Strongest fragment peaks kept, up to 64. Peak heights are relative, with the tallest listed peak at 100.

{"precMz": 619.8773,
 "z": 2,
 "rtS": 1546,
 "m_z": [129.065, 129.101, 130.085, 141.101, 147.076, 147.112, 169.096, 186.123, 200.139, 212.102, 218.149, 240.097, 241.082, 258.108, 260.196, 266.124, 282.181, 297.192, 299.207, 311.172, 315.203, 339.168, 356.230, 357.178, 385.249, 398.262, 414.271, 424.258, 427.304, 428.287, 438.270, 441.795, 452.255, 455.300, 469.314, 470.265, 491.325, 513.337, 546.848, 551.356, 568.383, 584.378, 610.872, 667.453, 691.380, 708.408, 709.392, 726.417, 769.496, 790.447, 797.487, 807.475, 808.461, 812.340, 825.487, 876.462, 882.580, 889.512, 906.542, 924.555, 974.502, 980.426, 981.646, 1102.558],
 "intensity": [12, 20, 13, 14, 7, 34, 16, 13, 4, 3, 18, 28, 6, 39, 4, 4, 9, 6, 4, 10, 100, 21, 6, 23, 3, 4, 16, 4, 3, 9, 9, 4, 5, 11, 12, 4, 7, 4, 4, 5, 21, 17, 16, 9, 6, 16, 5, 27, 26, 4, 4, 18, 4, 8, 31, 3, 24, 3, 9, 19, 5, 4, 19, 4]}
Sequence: EQVIK[+57.0215]AVVPAK (confidence 90%)
Theoretical neutral mass: 1237.7394 Da; Error: +0.5 ppm; Bond coverage: 9 of 10; Taxon: Mus musculus; Order not fixed by the main ion series: E1-Q2
Peak annotations: y3+ = 315.203, b2+ = 258.108, y1+ = 147.112, b7+ = 825.487, b2-H2O+ = 240.097, b6+ = 726.417, y7+ = 769.496, y8+ = 882.580, b3+ = 357.178, b3-H2O+ = 339.168, y1-H2O+ = 129.101, y9+ = 981.646, b8+ = 924.555, y2+ = 218.149, b7-H2O+ = 807.475, y6+ = 584.378, internal-PA = 169.096, y4+ = 414.271, b6-H2O+ = 708.408, parent-H2O++ = 610.872, internal-PA-CO = 141.101, y1-NH3+ = 130.085, internal-VIK[+57.0215]A = 469.314, internal-K[+57.0215]AVV = 455.300, b8-H2O+ = 906.542, y9++ = 491.325, internal-K[+57.0215]AV = 356.230, b2-NH3+ = 241.082, y3-H2O+ = 297.192, b6-NH3+ = 709.392, b4-H2O+ = 452.255, a7+ = 797.487, internal-IK[+57.0215] = 299.207, y2-H2O+ = 200.139, y10-NH3++ = 546.848, b4+ = 470.265, y8++ = 441.795, b7-NH3+ = 808.461, y5+ = 513.337, y7++ = 385.249

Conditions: The material is from Mus musculus. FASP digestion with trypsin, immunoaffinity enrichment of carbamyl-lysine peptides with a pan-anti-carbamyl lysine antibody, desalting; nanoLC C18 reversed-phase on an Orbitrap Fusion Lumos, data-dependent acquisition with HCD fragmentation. The digesting enzyme was trypsin. Acquisition: HCD on Orbitrap Fusion Lumos.